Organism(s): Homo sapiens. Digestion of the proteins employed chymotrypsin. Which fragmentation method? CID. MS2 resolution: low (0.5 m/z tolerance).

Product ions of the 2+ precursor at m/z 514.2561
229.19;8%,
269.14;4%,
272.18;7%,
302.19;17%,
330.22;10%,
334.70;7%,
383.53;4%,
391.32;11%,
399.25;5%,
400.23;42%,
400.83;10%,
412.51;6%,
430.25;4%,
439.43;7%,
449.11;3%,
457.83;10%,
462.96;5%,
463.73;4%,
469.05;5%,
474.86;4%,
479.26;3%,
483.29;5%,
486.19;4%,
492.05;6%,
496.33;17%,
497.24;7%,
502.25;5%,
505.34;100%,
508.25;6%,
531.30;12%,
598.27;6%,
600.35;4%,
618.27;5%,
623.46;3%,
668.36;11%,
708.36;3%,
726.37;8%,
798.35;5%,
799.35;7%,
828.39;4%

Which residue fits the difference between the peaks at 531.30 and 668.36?
Gap: 137.06 | Match: histidine (H) | Residue mass: 137.06

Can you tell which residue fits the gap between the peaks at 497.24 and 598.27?
The match is threonine (T): gap 101.03, residue mass 101.05.

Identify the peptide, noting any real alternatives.
LDMHTKPW, probability 99%

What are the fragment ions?
302.19 is y2; 430.25 is y3; 531.30 is y4; 668.36 is y5; 334.70 is y5^2+; 799.35 is y6; 400.23 is y6^2+; 457.83 is y7^2+; 229.19 is b2; 497.24 is b4; 598.27 is b5; 726.37 is b6; 391.32 is y6-H2O^2+; 479.26 is b4-H2O; 708.36 is b6-H2O; 505.34 is precursor-H2O^2+

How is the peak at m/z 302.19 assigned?
The signal at m/z 302.19 is annotated y2: the last 2 residues (PW), charge 1+.

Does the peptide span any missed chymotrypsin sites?
1 in total, after L1.